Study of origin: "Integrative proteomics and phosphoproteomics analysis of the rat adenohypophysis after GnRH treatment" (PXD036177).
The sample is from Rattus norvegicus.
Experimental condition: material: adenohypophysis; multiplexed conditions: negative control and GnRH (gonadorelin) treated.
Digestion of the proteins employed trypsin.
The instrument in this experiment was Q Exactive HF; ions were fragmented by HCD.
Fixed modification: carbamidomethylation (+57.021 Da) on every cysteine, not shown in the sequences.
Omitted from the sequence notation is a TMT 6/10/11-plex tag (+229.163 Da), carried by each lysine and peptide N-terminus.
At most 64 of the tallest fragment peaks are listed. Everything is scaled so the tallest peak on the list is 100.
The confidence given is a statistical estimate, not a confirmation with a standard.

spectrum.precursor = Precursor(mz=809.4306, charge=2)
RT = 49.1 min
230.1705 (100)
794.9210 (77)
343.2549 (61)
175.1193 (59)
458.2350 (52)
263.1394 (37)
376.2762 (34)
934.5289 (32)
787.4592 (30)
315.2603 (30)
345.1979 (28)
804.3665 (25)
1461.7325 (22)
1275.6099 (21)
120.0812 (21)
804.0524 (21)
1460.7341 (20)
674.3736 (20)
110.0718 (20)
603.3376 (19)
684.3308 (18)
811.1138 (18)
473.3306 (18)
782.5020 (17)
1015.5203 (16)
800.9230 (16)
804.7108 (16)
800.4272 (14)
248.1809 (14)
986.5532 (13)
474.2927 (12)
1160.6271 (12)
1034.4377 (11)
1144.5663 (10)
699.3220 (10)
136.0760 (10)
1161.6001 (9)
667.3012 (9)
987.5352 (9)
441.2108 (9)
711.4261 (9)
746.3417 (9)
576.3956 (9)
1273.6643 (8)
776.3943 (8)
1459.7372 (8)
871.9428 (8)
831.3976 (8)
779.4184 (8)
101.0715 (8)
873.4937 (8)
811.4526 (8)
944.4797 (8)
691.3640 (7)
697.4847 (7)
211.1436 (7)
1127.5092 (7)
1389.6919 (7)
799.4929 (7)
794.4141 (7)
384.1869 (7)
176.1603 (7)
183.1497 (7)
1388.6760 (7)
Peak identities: 120.0812 [imm F], 175.1193 [y_1], 230.1705 [intact tag], 315.2603 [a_1], 343.2549 [b_1], 384.1869 [y_3-NH3], 441.2108 [y_4-NH3], 458.2350 [y_4], 474.2927 [b_2], 603.3376 [b_3], 667.3012 [y_6-NH3], 674.3736 [b_4], 684.3308 [y_6], 787.4592 [b_5], 800.4272 [precursor-H2O++], 800.9230 [precursor-NH3++], 831.3976 [y_7], 934.5289 [b_6], 944.4797 [y_8], 1015.5203 [y_9], 1144.5663 [y_10], 1160.6271 [b_8], 1275.6099 [y_11]
Likeliest peptide: LMEALFPEGPER
Est. probability: 99%
Modified residues: only the fixed ones; Formula: C70[13C]4H117N16[15N]O21S; Calculated mass: 1616.8435 Da; Bond coverage: 8 of 11; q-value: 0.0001; Protein: Rho guanine nucleotide exchange factor 2 (Arhgef2, Q5FVC2); Location: 761-772; Species: Rattus norvegicus; Observed mass: 1616.847 Da; Order taken from the database: P7-E8, G9-E11